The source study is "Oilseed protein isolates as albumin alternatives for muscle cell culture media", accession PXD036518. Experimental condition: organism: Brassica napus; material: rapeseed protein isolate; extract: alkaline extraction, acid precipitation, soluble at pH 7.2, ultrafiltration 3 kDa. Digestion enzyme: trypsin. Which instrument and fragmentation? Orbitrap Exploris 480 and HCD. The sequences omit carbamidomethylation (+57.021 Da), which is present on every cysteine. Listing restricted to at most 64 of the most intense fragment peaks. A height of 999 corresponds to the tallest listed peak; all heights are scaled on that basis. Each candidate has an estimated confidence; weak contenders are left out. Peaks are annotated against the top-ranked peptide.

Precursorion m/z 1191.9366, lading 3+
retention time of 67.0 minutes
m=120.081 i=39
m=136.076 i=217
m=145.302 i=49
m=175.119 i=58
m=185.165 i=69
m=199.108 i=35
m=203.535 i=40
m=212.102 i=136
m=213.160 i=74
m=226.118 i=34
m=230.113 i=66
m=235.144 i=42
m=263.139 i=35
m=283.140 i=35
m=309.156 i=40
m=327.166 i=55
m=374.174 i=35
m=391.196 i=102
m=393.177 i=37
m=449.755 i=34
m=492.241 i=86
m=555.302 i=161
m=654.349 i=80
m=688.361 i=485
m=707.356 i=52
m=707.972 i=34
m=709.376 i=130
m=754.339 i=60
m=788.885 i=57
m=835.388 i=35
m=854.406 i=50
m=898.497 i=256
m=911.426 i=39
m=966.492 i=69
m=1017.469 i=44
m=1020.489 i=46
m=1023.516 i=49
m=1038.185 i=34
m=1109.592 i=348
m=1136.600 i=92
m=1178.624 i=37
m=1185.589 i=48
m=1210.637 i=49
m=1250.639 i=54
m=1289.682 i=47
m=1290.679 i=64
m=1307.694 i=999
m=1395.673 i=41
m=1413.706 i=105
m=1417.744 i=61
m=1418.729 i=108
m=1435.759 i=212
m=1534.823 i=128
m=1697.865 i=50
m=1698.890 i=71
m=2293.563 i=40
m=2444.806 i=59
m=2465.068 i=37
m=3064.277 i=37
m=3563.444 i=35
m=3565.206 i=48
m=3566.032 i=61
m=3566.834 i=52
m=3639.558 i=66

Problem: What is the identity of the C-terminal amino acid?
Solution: Arginine (R).

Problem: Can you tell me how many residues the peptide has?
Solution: The peptide is 32 residues long.

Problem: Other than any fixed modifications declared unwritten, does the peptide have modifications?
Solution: No, none.

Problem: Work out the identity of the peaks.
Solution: y(1)+ (175.12); y(3)+ (391.20); y(4)+ (492.24); y(6)+ (688.36); y(8)+ (898.50); y(8)++ (449.76); y(10)+ (1109.59); y(10)++ (555.30); y(11)+ (1210.64); y(12)+ (1307.69); y(12)++ (654.35); y(13)+ (1435.76); y(14)+ (1534.82); y(15)+ (1697.87); b(2)+ (213.16); b(9)+ (966.49); b(10)+ (1023.52); b(11)+ (1136.60); b(12)+ (1250.64); b(13)+ (1413.71); y(12)-H2O+ (1289.68); y(12)-NH3+ (1290.68); y(13)-H2O+ (1417.74); y(13)-NH3+ (1418.73); y(13)-H2O++ (709.38); b(8)-H2O+ (835.39); a(2)+ (185.17); internal PT (199.11); internal PN (212.10); internal QP (226.12); internal TQ (230.11); internal YV-CO (235.14); internal YV (263.14); internal PNP (309.16); internal QPT (327.17); internal TQY (393.18); imm F (120.08); imm Y (136.08)

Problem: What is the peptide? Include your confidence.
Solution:
* LVAGSYDFLGLNYYATQYVQPTPNPLPVTSER | almost certain, 99%

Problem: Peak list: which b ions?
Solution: b2, b9, b10, b11, b12 and b13.